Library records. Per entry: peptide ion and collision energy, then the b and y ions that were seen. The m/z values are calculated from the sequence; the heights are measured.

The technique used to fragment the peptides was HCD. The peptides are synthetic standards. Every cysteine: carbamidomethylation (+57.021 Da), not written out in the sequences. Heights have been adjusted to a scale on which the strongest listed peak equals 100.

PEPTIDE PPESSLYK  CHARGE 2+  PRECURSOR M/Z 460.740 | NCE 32
[823.420:100.0] y7 | [412.213:92.3] y7 2+ | [147.113:40.8] y1 | [611.304:27.0] b6 | [310.176:24.2] y2 | [597.324:22.2] y5 | [726.367:20.9] y6 | [498.219:14.3] b5
[324.155:9.4] b3 | [774.367:7.4] b7 | [411.187:7.3] b4 | [423.260:4.5] y3 | [510.292:4.3] y4 | [195.113:4.2] b2

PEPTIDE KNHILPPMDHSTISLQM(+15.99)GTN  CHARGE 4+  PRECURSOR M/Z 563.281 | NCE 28
[133.061:100.0] y1 | [606.372:31.6] b5 | [303.690:30.3] b5 2+ | [786.404:22.7] b14 2+ | [493.288:19.7] b4 | [380.204:15.4] b3 | [842.946:10.7] b15 2+ | [234.108:10.6] y2
[686.346:10.4] b12 2+ | [604.986:8.7] b16 3+ | [906.975:8.6] b16 2+ | [352.216:8.4] b6 2+ | [879.413:6.9] y16 2+ | [879.424:6.9] y8 | [562.299:5.4] b15 3+ | [524.605:4.4] b14 3+
[247.148:4.2] b4 2+ | [635.822:3.6] b11 2+ | [291.130:3.2] y3 | [438.165:2.6] y4

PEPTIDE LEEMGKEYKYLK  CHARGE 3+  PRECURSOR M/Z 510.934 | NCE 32
[709.355:100.0] y11 2+ | [644.834:96.0] y10 2+ | [243.134:81.4] b2 | [147.113:78.8] y1 | [580.313:58.7] y9 2+ | [514.792:43.2] y8 2+ | [260.197:35.1] y2 | [423.260:32.7] y3
[843.461:32.2] y6 | [1028.578:18.7] y8 | [714.419:17.2] y5 | [372.177:13.4] b3 | [357.713:12.4] y5 2+ | [486.282:10.5] y7 2+ | [551.355:8.8] y4 | [817.376:5.0] b7

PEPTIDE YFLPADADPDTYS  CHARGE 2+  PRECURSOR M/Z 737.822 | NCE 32
[311.139:100.0] b2 | [269.113:30.6] y2 | [582.241:18.2] y5 | [893.404:18.1] b8 | [1051.422:13.7] y10 | [1206.531:7.1] b11 | [1105.484:6.8] b10 | [424.223:6.5] b3
[521.276:5.3] b4 | [707.340:5.1] b6 | [592.313:4.9] b5 | [106.050:3.9] y1

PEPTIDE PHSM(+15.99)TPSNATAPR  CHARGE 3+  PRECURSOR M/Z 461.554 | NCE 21
[444.257:100.0] y4 | [470.203:69.2] b9 2+ | [343.209:54.0] y3 | [515.294:42.7] y5 | [570.234:37.9] b5 | [434.685:29.2] b8 2+ | [407.214:27.1] y8 2+ | [629.337:25.1] y6
[377.663:17.6] b7 2+ | [272.172:17.1] y2 | [754.319:14.1] b7 | [868.362:13.2] b8 | [285.621:10.1] b5 2+ | [258.150:8.8] y5 2+ | [716.369:8.7] y7 | [469.186:7.4] b4
[222.632:7.3] y4 2+ | [520.727:7.1] b10 2+ | [457.738:6.9] y9 2+ | [235.119:6.4] b2 | [315.172:6.1] y6 2+ | [334.147:4.6] b6 2+ | [939.399:4.3] b9 | [813.421:4.3] y8

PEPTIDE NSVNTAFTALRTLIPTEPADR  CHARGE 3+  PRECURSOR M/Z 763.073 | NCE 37
[785.379:100.0] y7 | [458.236:94.9] y4 | [175.119:87.8] y1 | [994.034:86.0] y18 2+ | [886.489:50.4] y16 2+ | [202.082:45.7] b2 | [850.970:36.8] y15 2+ | [937.013:36.5] y17 2+
[301.151:33.6] b3 | [1043.568:30.0] y19 2+ | [777.436:24.2] y14 2+ | [898.463:16.5] y8 | [1112.595:13.4] y10 | [393.193:12.4] y7 2+ | [688.326:11.8] y6 | [691.394:8.2] y12 2+
[726.912:8.2] y13 2+ | [999.536:7.9] b19 2+

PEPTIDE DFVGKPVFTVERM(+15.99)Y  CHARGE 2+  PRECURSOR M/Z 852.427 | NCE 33
[263.103:100.0] b2 | [1157.566:65.2] y9 | [182.081:26.2] y1 | [362.171:21.5] b3 | [961.445:13.2] y7 | [419.193:10.1] b4 | [794.913:7.3] y13 2+ | [814.376:6.8] y6
[579.287:6.7] y9 2+ | [485.218:5.9] y3 | [1060.513:5.7] y8 | [1342.682:5.7] y11 | [688.372:5.6] b12 2+ | [713.329:5.5] y5 | [721.379:5.5] y12 2+ | [644.340:5.4] b6
[547.287:5.2] b5 | [643.334:5.1] y10 2+ | [671.845:4.4] y11 2+ | [761.890:3.4] b13 2+ | [614.260:2.7] y4 | [1375.737:2.0] b12

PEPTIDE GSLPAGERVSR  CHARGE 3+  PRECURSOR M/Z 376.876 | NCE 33
[436.241:100.0] y8 2+ | [387.714:31.9] y7 2+ | [175.119:9.7] y1 | [492.783:8.6] y9 2+ | [352.196:6.7] y6 2+ | [259.164:3.3] y4 2+ | [361.219:3.1] y3 | [145.061:2.2] b2
[262.151:1.7] y2 | [774.422:1.5] y7 | [703.385:1.2] y6 | [323.685:0.5] y5 2+

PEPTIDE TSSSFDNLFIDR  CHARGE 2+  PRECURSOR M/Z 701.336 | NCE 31
[892.452:100.0] y7 | [550.298:96.3] y4 | [1213.585:65.8] y10 | [1039.521:65.3] y8 | [777.425:56.7] y6 | [175.119:54.6] y1 | [1126.553:52.3] y9 | [189.087:48.8] b2
[403.230:38.2] y3 | [290.146:33.6] y2 | [663.382:25.8] y5 | [520.264:11.0] y8 2+

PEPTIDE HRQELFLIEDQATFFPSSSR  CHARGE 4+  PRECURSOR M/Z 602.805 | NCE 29
[533.268:100.0] y5 | [680.336:36.2] y6 | [267.138:24.6] y5 2+ | [827.405:23.7] y7 | [705.362:23.5] b11 2+ | [740.881:22.8] b12 2+ | [462.756:22.7] b7 2+ | [641.333:20.9] b10 2+
[519.298:18.1] b8 2+ | [583.819:17.5] b9 2+ | [928.452:12.8] y8 | [811.421:11.2] b6 | [406.214:10.6] b6 2+ | [924.505:10.4] b7 | [436.215:10.4] y4 | [791.405:10.3] b13 2+
[340.672:8.0] y6 2+ | [1037.589:7.0] b8 | [664.353:6.4] b5 | [929.473:5.7] y16 2+ | [494.256:4.9] b12 3+ | [864.939:4.7] b14 2+ | [527.939:4.2] b13 3+ | [332.680:3.7] b5 2+
[1281.659:3.5] b10 | [175.119:2.6] y1 | [938.473:2.3] b15 2+ | [799.396:1.7] y14 2+